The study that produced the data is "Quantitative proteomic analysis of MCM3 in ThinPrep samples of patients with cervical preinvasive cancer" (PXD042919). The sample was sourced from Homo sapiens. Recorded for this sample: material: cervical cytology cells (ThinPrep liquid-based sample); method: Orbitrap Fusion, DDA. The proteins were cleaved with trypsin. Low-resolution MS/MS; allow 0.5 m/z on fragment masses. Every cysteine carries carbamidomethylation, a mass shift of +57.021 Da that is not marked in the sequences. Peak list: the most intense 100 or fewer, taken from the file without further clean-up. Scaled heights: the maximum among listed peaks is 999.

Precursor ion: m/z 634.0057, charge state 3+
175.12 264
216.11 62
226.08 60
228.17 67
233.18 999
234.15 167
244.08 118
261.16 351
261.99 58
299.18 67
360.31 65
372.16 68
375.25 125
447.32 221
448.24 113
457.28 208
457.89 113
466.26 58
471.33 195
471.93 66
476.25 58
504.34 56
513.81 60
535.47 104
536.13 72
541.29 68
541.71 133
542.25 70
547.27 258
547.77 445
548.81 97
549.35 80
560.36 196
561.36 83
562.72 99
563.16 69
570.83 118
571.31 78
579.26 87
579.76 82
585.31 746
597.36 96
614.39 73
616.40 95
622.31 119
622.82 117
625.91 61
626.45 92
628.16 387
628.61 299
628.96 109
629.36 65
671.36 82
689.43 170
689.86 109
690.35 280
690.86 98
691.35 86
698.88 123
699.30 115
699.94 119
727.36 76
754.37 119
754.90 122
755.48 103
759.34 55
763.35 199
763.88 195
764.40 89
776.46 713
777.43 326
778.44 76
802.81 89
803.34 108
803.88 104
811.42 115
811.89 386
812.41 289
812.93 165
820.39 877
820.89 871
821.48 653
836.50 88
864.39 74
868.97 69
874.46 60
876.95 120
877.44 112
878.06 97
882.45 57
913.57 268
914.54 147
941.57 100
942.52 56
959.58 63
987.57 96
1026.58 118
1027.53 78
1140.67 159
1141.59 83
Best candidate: FLNEQKNLHSEISGKR
Probability correct: 99%
PTMs: none
Mass error: -0.5 ppm
Explained intensity: 49%
Backbone bonds with an ion: 13 of 15
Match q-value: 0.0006
Protein: Desmoplakin (DSP, P15924)
Order taken from the database: Q5-K6, G14-K15
Fragment annotation:
mz,ion
175.12,y1
233.18,a2
261.16,b2
360.31,y3
375.25,b3
447.32,y4
457.28,y8^2
476.25,a4
504.34,b4
513.81,y9^2
547.77,y14^3
560.36,y5
561.36,y5 M+1
570.83,y10^2
585.31,y15^3
597.36,b10-H2O^2
614.39,b5-H2O
625.91,y11-H2O^2
628.16,prec-H2O^3
689.43,y6
698.88,y12^2
727.36,b12^2
759.34,y7-NH3
763.35,y13^2
776.46,y7
777.43,y7 M+1
820.39,y14^2
874.46,b7
876.95,y15^2
913.57,y8
914.54,y8 M+1
987.57,b8
1026.58,y9
1027.53,y9 M+1
1140.67,y10
1141.59,y10 M+1